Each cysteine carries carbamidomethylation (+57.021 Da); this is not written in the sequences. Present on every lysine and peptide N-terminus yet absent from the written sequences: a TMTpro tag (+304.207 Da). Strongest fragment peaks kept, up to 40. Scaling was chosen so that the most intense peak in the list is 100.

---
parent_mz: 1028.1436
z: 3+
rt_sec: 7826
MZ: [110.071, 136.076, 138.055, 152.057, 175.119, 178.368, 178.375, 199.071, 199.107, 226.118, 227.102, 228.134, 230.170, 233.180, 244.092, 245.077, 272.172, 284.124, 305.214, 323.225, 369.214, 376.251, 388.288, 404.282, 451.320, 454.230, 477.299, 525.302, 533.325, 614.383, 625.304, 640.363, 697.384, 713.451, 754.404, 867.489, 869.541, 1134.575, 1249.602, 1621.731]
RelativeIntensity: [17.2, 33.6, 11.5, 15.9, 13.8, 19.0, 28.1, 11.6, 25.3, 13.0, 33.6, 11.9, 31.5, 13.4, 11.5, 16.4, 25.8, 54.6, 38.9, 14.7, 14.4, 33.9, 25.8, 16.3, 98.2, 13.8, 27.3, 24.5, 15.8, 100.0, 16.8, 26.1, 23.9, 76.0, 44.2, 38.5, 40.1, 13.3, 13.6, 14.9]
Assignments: 451.320 y1 +K, 614.383 y2 +Y, 713.451 y3 +V, 869.541 y5 +GV, 376.251 b1 +A, 477.299 b2 +T, 640.363 b3 +Y, 697.384 b4 +G, 754.404 b5 +G, 867.489 b6 +L, 199.107 int. EP-CO, 227.102 int. EP, 228.134 int. GGL, 244.092 int. EN, 245.077 int. ED, 284.124 int. PEG, 454.230 int. PEGLG, 136.076 imm Y, 305.214 intact tag
Putative peptide: ATYGGLS[Phospho]S[Phospho]EDENEPEGLGVVYK (highly likely)
Modifications: phosphorylation on S7 and phosphorylation on S8 | Calculated monoisotopic mass: 3081.4118 Da | Precursor mass error: -0.9 ppm | Explained intensity: 67% | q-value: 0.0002 | Protein match: Ring finger protein 113A1 (Rnf113a1, Q8R3P8) | Protein positions: 78-99 | Measured neutral mass: 3081.409 Da

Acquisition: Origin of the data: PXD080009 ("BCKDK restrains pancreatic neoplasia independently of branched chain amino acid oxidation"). The sample was obtained from Mus musculus. The proteins underwent trypsin digestion. These are HCD spectra acquired on Orbitrap Fusion Lumos.